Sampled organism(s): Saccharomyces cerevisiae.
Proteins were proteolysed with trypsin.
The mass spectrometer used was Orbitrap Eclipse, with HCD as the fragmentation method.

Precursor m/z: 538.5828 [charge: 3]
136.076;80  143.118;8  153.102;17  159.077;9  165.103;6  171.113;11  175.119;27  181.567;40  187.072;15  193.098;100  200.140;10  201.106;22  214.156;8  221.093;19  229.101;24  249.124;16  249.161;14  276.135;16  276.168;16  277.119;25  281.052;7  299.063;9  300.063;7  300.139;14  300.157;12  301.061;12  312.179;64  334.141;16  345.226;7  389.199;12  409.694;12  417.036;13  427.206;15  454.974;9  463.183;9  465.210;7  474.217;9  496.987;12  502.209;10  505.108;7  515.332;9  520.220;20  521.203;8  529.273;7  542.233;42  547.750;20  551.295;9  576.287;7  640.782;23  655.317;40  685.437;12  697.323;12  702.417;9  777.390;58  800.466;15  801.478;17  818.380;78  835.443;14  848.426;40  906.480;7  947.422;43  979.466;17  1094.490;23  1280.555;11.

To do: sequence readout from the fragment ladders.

The 3+ precursor ion, m/z 538.5828, has neutral mass 1612.727 Da.

y series (read from the C-terminus; start 19.018, water plus a proton):
y1 175.119: +156.101 = R
y2 312.179: +137.060 = H
y3 427.206: +115.027 = D
y4 542.233: +115.027 = D
y5 655.317: +113.084 = L/I
y6 818.380: +163.063 = Y
y7 947.422: +129.042 = E
y8 1094.490: +147.068 = F
y(n) 1280.555: +186.065 = a gap (could be W, or A + D, or E + G, in either order)
From the final y ion to the full peptide (MH+): 333.18 = residues not identified by this step

The steps fix (333.18 Da)(186.065 Da)FEYLDDHR, where a mass stands for residues that they leave open. Read L as L or I.

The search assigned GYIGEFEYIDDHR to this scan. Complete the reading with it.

333.18 = GYI (calculated 333.169)
186.065 = GE (calculated 186.064)
Total: 1612.716 Da calculated, 1612.727 Da from the precursor.

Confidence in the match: 99%
Peak labels:
193.098 a2
136.076 imm. Y
818.380 y6
312.179 y2
947.422 y7
542.233 y4
655.317 y5
175.119 y1
277.119 internal EF
640.782 y10^2+
1094.490 y8
547.750 y8^2+
221.093 b2
334.141 internal GEF
249.124 internal EF-CO
187.072 internal GE
427.206 y3
300.157 internal IGE
697.323 y11^2+
409.694 y6^2+
171.113 internal IG
1280.555 y10
159.077 internal GE-CO
474.217 y7^2+
463.183 internal GEFE
143.118 internal IG-CO
465.210 y7-H2O^2+